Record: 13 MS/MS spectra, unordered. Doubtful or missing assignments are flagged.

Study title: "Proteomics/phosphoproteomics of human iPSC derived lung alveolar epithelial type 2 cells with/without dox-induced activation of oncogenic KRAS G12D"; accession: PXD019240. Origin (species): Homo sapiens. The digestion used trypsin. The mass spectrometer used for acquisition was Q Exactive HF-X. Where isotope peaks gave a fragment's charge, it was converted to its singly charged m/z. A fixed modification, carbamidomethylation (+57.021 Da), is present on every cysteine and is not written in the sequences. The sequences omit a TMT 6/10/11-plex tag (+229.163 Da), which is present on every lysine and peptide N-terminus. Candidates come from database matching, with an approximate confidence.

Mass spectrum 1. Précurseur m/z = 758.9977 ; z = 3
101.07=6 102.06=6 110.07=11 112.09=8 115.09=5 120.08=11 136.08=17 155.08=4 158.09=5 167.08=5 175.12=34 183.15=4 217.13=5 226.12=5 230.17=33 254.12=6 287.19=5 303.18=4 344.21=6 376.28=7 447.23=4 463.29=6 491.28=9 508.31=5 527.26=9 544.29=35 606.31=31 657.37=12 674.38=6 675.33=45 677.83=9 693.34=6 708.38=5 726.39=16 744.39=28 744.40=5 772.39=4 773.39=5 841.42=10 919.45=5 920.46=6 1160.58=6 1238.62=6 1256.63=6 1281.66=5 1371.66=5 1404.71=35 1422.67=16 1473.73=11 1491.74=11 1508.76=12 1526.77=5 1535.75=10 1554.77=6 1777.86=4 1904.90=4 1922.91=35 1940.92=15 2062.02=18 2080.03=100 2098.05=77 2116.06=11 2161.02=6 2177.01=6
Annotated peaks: 675.33 = b5-H3PO4 | 1404.71 = y12-H3PO4 | 544.29 = y5 | 175.12 = y1 | 230.17 = intact tag | 606.31 = b4 | 136.08 = immonium Y | 726.39 = y7-H3PO4 | 657.37 = y6 | 120.08 = immonium F | 841.42 = y8-H3PO4 | 527.26 = y5-NH3 | 491.28 = b3 | 112.09 = immonium R-NH3 | 1238.62 = b9-H3PO4 | 463.29 = a3 | 344.21 = b2 | 1160.58 = y10-H3PO4 | 101.07 = immonium Q | 919.45 = b7-H3PO4 | 158.09 = y1-NH3 | 287.19 = b1 | 772.39 = b6-H3PO4 | 447.23 = y4 | 303.18 = y2
Sequence: GGFDS[Phospho]PFYRDS[Phospho]LPGSQR
Est. probability: 99%
PTMs: phosphorylation on S5 and phosphorylation on S11
Precursor mass error: +0.1 ppm
Cleavages seen: 9 of 16
Neutral mass: 2273.971 Da
Order not fixed by the main ion series: S5-S11, G14-S15

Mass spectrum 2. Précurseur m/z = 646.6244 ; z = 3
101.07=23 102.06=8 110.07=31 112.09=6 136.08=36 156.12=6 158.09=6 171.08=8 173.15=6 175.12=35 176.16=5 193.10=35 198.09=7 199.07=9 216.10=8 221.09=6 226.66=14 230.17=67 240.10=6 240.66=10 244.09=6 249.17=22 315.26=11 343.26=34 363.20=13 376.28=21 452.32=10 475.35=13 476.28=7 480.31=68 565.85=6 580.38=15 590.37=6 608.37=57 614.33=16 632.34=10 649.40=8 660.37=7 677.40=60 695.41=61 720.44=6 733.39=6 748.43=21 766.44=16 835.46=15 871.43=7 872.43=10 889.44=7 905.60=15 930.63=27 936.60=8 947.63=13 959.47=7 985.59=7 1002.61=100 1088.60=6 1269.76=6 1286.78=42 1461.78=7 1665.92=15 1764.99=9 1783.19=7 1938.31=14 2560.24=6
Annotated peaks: 480.31 = b2 | 230.17 = intact tag | 695.41 = b4 | 677.40 = b4-H2O | 608.37 = b3 | 175.12 = y1 | 343.26 = b1 | 110.07 = immonium H | 101.07 = immonium Q | 748.43 = b5-H2O | 766.44 = b5 | 580.38 = a3 | 835.46 = b6-H2O | 363.20 = y3 | 315.26 = a1 | 452.32 = a2 | 240.66 = b2^2 | 632.34 = y6-H3PO4 | 216.10 = int(QS) | 476.28 = y4 | 198.09 = int(QS-H2O) | 112.09 = immonium R-NH3 | 158.09 = y1-NH3 | 733.39 = y7-H3PO4
Sequence: LHQSASSS[Phospho]TSS[Phospho]LSTR
Est. probability: 20%
Other contenders: LHQSASSS[Phospho]TS[Phospho]SLSTR (prob. 20%); LHQSAS[Phospho]SSTSS[Phospho]LSTR (prob. 10%); LHQSAS[Phospho]SSTS[Phospho]SLSTR (prob. 10%)
The doubt is over which residue is modified.
Neutral mass: 1936.851 Da

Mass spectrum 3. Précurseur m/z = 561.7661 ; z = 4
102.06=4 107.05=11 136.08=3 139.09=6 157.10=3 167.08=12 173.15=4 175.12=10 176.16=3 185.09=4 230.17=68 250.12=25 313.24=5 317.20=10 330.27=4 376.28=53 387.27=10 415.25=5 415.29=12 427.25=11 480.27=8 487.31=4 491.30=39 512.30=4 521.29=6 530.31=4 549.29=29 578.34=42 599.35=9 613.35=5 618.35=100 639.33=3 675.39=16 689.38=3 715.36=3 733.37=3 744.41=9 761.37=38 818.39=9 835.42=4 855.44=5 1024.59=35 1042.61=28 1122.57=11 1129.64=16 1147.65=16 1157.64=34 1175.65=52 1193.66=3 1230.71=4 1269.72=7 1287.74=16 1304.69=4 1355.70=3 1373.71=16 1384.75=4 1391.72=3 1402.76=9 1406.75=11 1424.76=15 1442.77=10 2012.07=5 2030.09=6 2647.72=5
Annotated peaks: 230.17 = intact tag | 376.28 = y1 | 1175.65 = b7-H3PO4 | 578.34 = y3 | 491.30 = y2 | 761.37 = b5-H3PO4 | 549.29 = b3-H3PO4 | 1287.74 = y8-H3PO4 | 675.39 = y4 | 317.20 = b1 | 1402.76 = y9-H3PO4 | 744.41 = y5-H3PO4 | 818.39 = b6-H3PO4 | 480.27 = b2 | 1304.69 = b8-H3PO4 | 102.06 = immonium E | 1230.71 = y7-H3PO4 | 530.31 = int(DGK) | 136.08 = immonium Y
Sequence: SYS[Phospho]PDGKES[Phospho]PSDK
Est. probability: 99%
PTMs: phosphorylation on S3 and phosphorylation on S9
Precursor mass error: -0.7 ppm
Cleavages seen: 6 of 12
Neutral mass: 2243.035 Da
Order not fixed by the main ion series: S3-S9

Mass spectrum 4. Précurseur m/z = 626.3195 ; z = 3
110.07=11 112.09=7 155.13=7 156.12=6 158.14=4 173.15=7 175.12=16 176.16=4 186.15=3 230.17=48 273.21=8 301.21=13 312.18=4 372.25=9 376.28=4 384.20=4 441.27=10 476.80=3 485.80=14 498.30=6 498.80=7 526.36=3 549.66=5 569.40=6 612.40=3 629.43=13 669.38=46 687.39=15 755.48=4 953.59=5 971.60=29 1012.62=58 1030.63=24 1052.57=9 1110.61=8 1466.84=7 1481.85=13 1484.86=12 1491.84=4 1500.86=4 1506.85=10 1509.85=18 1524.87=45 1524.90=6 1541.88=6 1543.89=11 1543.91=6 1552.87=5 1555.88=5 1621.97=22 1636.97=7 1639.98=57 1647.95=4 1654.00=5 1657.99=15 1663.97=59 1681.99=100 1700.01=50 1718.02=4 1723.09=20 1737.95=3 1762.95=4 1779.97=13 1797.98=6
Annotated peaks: 1012.62 = y7-H3PO4 | 230.17 = intact tag | 669.38 = b5-H3PO4 | 175.12 = y1 | 629.43 = y3 | 301.21 = b1 | 441.27 = b3-H3PO4 | 372.25 = b2 | 1110.61 = y7 | 273.21 = a1 | 112.09 = immonium R-NH3 | 755.48 = y5-H3PO4 | 612.40 = y3-NH3
Sequence: AAS[Phospho]LDTRGS[Phospho]PKR
Est. probability: 90%
Other contenders: AAS[Phospho]LDT[Phospho]RGSPKR (prob. 5%)
The doubt is over which residue is modified.
PTMs: phosphorylation on S3 and phosphorylation on S9
Precursor mass error: -0.4 ppm
Cleavages seen: 5 of 11
Neutral mass: 1875.937 Da
Order not fixed by the main ion series: S3-D5, T6-S9, P10-K11

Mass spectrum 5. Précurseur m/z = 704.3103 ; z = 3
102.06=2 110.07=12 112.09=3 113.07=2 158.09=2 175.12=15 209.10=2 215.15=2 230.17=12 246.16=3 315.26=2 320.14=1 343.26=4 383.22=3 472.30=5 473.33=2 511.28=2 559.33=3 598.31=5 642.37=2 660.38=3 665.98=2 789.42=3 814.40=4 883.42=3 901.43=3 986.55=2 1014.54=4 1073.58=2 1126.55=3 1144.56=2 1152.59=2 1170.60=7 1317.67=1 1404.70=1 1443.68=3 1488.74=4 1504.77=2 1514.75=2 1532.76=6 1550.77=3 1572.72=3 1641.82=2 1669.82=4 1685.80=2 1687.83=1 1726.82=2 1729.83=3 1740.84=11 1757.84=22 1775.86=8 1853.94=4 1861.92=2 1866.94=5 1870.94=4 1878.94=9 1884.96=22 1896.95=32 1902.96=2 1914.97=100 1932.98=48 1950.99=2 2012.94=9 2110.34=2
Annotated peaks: 175.12 = y1 | 230.17 = intact tag | 110.07 = immonium H | 598.31 = y5 | 472.30 = b2 | 1014.54 = b7-H3PO4 | 343.26 = b1 | 814.40 = y7-H3PO4 | 660.38 = b4 | 112.09 = immonium R-NH3 | 559.33 = b3 | 383.22 = y3 | 246.16 = y2 | 901.43 = y8-H3PO4 | 789.42 = b5 | 511.28 = y4 | 315.26 = a1 | 102.06 = immonium E | 642.37 = b4-H2O | 158.09 = y1-NH3
Sequence: LESTES[Phospho]RSS[Phospho]FSQHAR
Est. probability: 70%
Other contenders: LESTES[Phospho]RS[Phospho]SFSQHAR (prob. 20%)
The doubt is over which residue is modified.
Neutral mass: 2109.909 Da

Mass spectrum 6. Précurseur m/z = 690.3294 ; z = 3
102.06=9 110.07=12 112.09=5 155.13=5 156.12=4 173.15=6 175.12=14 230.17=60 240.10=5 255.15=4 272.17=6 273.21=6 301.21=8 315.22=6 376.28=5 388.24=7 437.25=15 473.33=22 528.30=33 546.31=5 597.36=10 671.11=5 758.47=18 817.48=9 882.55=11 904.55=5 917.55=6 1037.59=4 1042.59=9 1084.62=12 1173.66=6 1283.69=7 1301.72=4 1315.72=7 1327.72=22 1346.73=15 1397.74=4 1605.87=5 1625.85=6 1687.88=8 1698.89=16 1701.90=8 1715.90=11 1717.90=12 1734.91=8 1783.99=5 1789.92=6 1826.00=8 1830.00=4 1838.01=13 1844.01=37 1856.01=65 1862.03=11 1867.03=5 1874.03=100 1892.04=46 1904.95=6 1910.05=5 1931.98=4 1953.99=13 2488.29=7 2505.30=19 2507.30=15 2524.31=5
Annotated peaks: 230.17 = intact tag | 528.30 = b4-H2O | 473.33 = y2 | 301.21 = b1 | 388.24 = b2 | 273.21 = a1 | 315.22 = y3^2 | 546.31 = b4 | 904.55 = y6 | 112.09 = immonium R-NH3 | 376.28 = y1
Sequence: ASASPS[Phospho]T[Phospho]SSTSSRPK
Est. probability: 15%
Other contenders: ASASPS[Phospho]TSS[Phospho]TSSRPK (prob. 10%); ASAS[Phospho]PS[Phospho]TSSTSSRPK (prob. 10%); ASASPS[Phospho]TS[Phospho]STSSRPK (prob. 10%)
The doubt is over which residue is modified.
Neutral mass: 2067.966 Da

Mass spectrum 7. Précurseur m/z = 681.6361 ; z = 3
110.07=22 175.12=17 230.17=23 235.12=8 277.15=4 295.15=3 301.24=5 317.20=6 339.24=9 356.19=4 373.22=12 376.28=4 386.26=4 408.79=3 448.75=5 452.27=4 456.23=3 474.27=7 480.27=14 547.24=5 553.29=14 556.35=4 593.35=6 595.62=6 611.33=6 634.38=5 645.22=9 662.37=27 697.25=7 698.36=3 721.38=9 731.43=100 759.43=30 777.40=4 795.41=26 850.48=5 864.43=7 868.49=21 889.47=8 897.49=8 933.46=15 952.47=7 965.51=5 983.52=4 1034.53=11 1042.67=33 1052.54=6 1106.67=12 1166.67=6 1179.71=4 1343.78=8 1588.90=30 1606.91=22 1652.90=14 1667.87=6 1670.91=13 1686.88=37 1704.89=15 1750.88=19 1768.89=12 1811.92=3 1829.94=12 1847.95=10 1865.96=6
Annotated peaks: 759.43 = b5-H3PO4 | 662.37 = b4-H3PO4 | 795.41 = y7 | 230.17 = intact tag | 110.07 = immonium H | 175.12 = y1 | 480.27 = b2 | 373.22 = y3 | 474.27 = y4 | 864.43 = y8-H3PO4 | 593.35 = b3 | 317.20 = b1 | 611.33 = y5 | 448.75 = b6-H3PO4^2 | 983.52 = b7-H3PO4 | 452.27 = a2 | 777.40 = y7-H2O | 356.19 = y3-NH3 | 698.36 = y6
Sequence: SYIS[Phospho]PHSS[Phospho]PSHTPTR
Est. probability: 98%
PTMs: phosphorylation on S4 and phosphorylation on S8
Precursor mass error: +0.1 ppm
Cleavages seen: 9 of 14
Neutral mass: 2041.886 Da
Order not fixed by the main ion series: S4-S8, P13-T14

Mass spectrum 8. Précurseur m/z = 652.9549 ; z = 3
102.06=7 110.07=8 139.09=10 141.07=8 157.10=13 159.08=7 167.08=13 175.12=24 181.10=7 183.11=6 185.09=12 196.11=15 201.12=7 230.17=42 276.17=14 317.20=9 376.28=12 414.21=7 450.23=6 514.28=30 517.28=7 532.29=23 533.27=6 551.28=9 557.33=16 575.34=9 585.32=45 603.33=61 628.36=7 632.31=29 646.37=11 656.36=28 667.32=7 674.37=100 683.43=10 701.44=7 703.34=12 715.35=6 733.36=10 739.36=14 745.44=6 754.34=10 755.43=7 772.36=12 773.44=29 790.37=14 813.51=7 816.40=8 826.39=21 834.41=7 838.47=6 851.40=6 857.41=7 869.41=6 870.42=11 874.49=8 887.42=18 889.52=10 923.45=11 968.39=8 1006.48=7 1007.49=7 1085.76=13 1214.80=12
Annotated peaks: 674.37 = b5 | 603.33 = b4 | 585.32 = b4-H2O | 230.17 = intact tag | 514.28 = b3-H2O | 773.44 = b6 | 656.36 = b5-H2O | 175.12 = y1 | 532.29 = b3 | 739.36 = y7 | 276.17 = y2 | 646.37 = a5 | 575.34 = a4 | 317.20 = b1 | 551.28 = y5 | 141.07 = int(SA-H2O) | 159.08 = int(SA) | 755.43 = b6-H2O | 745.44 = a6 | 533.27 = y5-H2O | 450.23 = y4
Sequence: SQSAAVT[Phospho]PS[Phospho]STTSSTR
Est. probability: 50%
Other contenders: SQS[Phospho]AAVT[Phospho]PSSTTSSTR (prob. 35%)
The doubt is over which residue is modified.
Neutral mass: 1955.843 Da

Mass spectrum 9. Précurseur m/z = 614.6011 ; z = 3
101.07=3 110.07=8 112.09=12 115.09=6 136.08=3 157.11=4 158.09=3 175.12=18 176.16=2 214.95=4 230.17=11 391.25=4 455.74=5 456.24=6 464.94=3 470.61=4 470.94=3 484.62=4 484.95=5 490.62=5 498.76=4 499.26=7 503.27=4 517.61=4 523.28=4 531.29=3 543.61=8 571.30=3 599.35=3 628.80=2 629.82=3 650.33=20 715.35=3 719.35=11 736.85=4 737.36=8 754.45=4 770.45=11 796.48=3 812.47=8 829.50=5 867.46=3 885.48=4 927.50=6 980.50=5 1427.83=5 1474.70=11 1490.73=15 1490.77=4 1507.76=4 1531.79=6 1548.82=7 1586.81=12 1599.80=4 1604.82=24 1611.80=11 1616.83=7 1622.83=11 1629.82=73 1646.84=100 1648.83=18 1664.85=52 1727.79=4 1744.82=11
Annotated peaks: 650.33 = y5 | 175.12 = y1 | 112.09 = immonium R-NH3 | 719.35 = y6-H3PO4 | 230.17 = intact tag | 812.47 = b6-H3PO4 | 927.50 = b7-H3PO4 | 157.11 = y1-H2O | 158.09 = y1-NH3 | 599.35 = b4-H3PO4 | 101.07 = immonium Q | 136.08 = immonium Y
Sequence: S[Phospho]GSRGRDS[Phospho]PYQSR
Est. probability: 60%
Other contenders: SGS[Phospho]RGRDS[Phospho]PYQSR (prob. 30%)
The doubt is over which residue is modified.
Neutral mass: 1840.781 Da

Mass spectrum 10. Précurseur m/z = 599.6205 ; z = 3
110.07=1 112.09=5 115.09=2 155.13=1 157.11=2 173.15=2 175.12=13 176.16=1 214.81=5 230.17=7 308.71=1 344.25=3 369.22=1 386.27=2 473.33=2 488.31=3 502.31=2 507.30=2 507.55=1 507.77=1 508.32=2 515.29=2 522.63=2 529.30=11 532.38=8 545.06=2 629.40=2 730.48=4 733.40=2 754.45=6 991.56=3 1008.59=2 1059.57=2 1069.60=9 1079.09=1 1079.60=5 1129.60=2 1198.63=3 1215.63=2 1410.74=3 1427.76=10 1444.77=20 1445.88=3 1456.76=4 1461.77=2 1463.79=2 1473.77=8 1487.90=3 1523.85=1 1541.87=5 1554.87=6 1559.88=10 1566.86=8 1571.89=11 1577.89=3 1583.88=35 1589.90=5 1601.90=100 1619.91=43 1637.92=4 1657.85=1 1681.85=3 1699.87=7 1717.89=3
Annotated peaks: 175.12 = y1 | 532.38 = y2 | 230.17 = intact tag | 112.09 = immonium R-NH3 | 157.11 = y1-H2O | 386.27 = b1 | 1059.57 = y8-H3PO4
Sequence: RS[Phospho]SSGGS[Phospho]QEKR
Est. probability: 30%
Other contenders: RSS[Phospho]SGGS[Phospho]QEKR (prob. 20%); RS[Phospho]SS[Phospho]GGSQEKR (prob. 15%); RSS[Phospho]S[Phospho]GGSQEKR (prob. 15%)
The doubt is over which residue is modified.
Neutral mass: 1795.840 Da

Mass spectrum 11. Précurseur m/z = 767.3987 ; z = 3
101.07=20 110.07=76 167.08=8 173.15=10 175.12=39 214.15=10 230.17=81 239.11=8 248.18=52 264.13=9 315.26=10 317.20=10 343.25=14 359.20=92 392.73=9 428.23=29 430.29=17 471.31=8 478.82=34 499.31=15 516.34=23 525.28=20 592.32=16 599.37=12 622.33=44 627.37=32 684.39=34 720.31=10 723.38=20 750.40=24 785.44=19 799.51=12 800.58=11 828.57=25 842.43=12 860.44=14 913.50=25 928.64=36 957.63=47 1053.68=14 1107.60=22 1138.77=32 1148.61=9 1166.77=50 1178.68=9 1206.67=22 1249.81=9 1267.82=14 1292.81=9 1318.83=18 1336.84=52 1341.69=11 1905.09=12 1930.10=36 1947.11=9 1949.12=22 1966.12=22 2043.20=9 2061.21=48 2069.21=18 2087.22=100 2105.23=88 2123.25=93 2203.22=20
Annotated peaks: 359.20 = y3 | 230.17 = intact tag | 1336.84 = b8-H3PO4 | 1166.77 = b6 | 175.12 = y1 | 478.82 = b4^2 | 1138.77 = a6 | 428.23 = y4-H3PO4 | 828.57 = b3 | 101.07 = immonium Q | 343.25 = b1 | 1267.82 = b7 | 1053.68 = b5 | 800.58 = a3 | 315.26 = a1 | 1249.81 = b7-H2O | 471.31 = b2
Sequence: LQKQPLTS[Phospho]PGSVS[Phospho]PSR
Est. probability: 80%
Other contenders: LQKQPLTSPGS[Phospho]VS[Phospho]PSR (prob. 15%)
The doubt is over which residue is modified.
Neutral mass: 2299.174 Da

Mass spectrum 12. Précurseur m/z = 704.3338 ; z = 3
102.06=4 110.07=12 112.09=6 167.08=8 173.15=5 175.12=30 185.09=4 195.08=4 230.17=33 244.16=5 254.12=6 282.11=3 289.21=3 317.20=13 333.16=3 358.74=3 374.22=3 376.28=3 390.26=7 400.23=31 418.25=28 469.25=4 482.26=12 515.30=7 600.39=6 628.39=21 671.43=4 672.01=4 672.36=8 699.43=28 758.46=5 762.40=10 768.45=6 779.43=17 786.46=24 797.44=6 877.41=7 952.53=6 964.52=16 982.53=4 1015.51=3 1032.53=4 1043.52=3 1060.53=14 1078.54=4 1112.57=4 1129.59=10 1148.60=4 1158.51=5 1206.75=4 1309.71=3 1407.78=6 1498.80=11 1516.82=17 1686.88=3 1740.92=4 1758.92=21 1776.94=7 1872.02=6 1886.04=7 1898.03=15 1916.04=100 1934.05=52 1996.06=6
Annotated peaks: 230.17 = intact tag | 400.23 = y3 | 175.12 = y1 | 699.43 = b5 | 418.25 = b2 | 786.46 = b6 | 628.39 = b4 | 779.43 = y7-H3PO4 | 317.20 = b1 | 482.26 = y9-H3PO4^2 | 877.41 = y7 | 515.30 = b3 | 390.26 = a2 | 112.09 = immonium R-NH3 | 952.53 = b8-H3PO4 | 600.39 = a4 | 768.45 = b6-H2O | 758.46 = a6 | 469.25 = y4-H3PO4 | 671.43 = a5 | 289.21 = a1
Sequence: STPLASPS[Phospho]PSPGRS[Phospho]PQR
Est. probability: 90%
Other contenders: STPLASPSPS[Phospho]PGRS[Phospho]PQR (prob. 5%)
The doubt is over which residue is modified.
PTMs: phosphorylation on S8 and phosphorylation on S14
Precursor mass error: -0.8 ppm
Cleavages seen: 9 of 16
Neutral mass: 2109.980 Da
Order not fixed by the main ion series: P7-S10, P11-S14, P15-Q16

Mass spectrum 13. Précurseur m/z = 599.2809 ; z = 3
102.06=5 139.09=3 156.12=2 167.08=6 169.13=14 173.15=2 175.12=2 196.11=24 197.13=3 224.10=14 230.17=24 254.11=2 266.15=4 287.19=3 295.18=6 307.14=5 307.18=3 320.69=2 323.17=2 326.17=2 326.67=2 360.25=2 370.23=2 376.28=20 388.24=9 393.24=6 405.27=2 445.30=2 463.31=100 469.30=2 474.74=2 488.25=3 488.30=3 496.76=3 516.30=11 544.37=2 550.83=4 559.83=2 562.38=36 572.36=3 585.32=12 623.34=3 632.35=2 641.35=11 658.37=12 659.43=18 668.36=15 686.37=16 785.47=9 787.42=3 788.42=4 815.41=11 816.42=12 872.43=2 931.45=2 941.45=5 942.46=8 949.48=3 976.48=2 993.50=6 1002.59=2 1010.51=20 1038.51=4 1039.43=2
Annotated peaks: 463.31 = y2 | 562.38 = y3 | 230.17 = intact tag | 376.28 = y1 | 659.43 = y4 | 686.37 = b5-H3PO4 | 169.13 = int(PV-CO) | 585.32 = b4-H3PO4 | 815.41 = b6-H3PO4 | 516.30 = b3 | 388.24 = b2 | 785.47 = y6-H3PO4 | 393.24 = y6-H3PO4^2 | 102.06 = immonium E | 287.19 = b1 | 197.13 = int(PV) | 488.30 = a3 | 360.25 = a2 | 872.43 = b7-H3PO4 | 544.37 = y3-H2O | 1039.43 = b8-H3PO4 | 370.23 = b2-H2O | 445.30 = y2-H2O
Sequence: GTQS[Phospho]TEGS[Phospho]PVSK
Est. probability: 85%
Other contenders: GTQST[Phospho]EGS[Phospho]PVSK (prob. 15%)
The doubt is over which residue is modified.
PTMs: phosphorylation on S4 and phosphorylation on S8
Precursor mass error: +0.1 ppm
Cleavages seen: 7 of 11
Neutral mass: 1794.821 Da
Order not fixed by the main ion series: S4-S8